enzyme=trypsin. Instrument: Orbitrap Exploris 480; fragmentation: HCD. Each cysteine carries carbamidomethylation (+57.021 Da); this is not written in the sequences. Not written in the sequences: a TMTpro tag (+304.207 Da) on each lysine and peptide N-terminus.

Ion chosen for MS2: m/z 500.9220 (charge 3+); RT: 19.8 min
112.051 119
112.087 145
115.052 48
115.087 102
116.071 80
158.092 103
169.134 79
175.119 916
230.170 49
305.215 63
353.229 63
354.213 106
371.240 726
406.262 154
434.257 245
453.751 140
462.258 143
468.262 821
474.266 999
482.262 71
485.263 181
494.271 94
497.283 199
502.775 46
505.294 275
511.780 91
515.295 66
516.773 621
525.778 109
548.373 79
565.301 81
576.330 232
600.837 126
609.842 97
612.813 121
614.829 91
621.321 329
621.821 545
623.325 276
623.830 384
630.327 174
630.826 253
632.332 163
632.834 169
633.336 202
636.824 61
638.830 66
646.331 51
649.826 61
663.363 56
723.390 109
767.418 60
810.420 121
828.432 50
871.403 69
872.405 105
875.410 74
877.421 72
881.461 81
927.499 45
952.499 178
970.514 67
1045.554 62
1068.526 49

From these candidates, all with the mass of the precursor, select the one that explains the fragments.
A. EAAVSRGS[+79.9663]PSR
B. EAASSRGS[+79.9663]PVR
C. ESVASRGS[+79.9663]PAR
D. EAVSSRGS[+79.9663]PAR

B fits best.

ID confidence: 98%
Assigned peaks:
- 175.119: y1 +R
- 371.240: y3 +PV
- 434.257: b1 +E
- 505.294: b2 +A
- 576.330: b3 +A
- 663.363: b4 +S
- 453.751: b6++ +SR
- 482.262: b7++ +G
- 158.092: y1-NH3
- 353.229: y3-H2O
- 354.213: y3-NH3
- 497.283: y5-H3PO4
- 485.263: y10-H3PO4++
- 516.773: b8-H3PO4++
- 565.301: b9-H3PO4++
- 614.829: b10-H3PO4++
- 406.262: a1
- 468.262: p-H3PO4+++
- 112.087: immonium R-NH3
- 305.215: intact tag